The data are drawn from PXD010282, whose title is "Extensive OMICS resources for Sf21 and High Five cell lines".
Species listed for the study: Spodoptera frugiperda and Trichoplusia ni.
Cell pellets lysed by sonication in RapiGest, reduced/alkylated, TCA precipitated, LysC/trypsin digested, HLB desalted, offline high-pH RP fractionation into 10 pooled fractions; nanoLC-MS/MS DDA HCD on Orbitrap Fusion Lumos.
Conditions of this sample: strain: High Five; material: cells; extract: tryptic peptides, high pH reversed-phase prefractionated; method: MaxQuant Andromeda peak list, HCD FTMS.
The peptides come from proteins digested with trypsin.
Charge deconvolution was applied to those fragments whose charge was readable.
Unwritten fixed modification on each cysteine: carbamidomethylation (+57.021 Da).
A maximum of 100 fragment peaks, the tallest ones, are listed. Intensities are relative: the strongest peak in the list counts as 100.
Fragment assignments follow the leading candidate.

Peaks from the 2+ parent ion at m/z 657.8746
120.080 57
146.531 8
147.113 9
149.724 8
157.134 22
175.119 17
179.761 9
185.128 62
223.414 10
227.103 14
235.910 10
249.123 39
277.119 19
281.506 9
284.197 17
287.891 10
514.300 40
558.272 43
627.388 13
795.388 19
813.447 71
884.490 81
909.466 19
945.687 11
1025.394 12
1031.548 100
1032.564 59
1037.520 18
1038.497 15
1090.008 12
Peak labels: y1 +R at 175.119, y4 +PLE at 514.300, y5 +L at 627.388, y7 +DA at 813.447, y8 +A at 884.490, y9 +F at 1031.548, b2 +AL at 185.128, b3 +V at 284.197, a2 at 157.134, imm. F at 120.080
Likeliest peptide: ALVFADALPLER (confident, 99%)
Modified residues: none
Precursor error: +0.2 ppm
Explained intensity: 58%
Bonds covered: 7 of 11
Source protein: Probable malonyl-CoA-acyl carrier protein transacylase, mitochondrial (LOC113500975, A0A7E5WAP3)
Observed mass: 1313.735 Da
Order not fixed by the main ion series: A1-L2, D6-A7, P9-E11